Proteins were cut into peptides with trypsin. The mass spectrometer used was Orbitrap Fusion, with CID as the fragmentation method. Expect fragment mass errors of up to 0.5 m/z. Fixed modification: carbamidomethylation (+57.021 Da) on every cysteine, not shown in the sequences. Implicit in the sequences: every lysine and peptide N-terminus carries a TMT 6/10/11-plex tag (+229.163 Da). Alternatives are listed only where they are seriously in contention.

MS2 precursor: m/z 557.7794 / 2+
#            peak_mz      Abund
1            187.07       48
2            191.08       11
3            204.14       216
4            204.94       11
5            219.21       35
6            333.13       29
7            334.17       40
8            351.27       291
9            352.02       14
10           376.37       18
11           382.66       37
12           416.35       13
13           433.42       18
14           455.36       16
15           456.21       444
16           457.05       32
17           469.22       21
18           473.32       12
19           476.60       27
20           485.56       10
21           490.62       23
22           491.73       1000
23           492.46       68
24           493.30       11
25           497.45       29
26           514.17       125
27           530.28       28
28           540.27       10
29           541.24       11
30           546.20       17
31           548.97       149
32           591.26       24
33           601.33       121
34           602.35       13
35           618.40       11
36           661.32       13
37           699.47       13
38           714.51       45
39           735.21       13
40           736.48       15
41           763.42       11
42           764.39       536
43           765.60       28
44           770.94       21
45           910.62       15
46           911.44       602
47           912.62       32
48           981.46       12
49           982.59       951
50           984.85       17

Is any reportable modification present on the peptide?
Negative.

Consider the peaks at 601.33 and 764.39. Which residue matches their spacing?
The interval measures 163.06 and matches tyrosine (Y), residue mass 163.06.

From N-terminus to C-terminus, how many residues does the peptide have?
Length: 7 residues.

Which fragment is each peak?
204.14 = y2 +AN; 351.27 = y3 +F; 514.17 = y4 +Y; 530.28 = b2 +WN; 601.33 = b3 +A; 764.39 = b4 +Y; 911.44 = b5 +F; 982.59 = b6 +A; 187.07 = y2-17; 333.13 = y3-18; 334.17 = y3-17; 548.97 = parent-18^2; 602.35 = b3 M+1; 912.62 = b5 M+1

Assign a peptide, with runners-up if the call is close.
WNAYFAN, 99%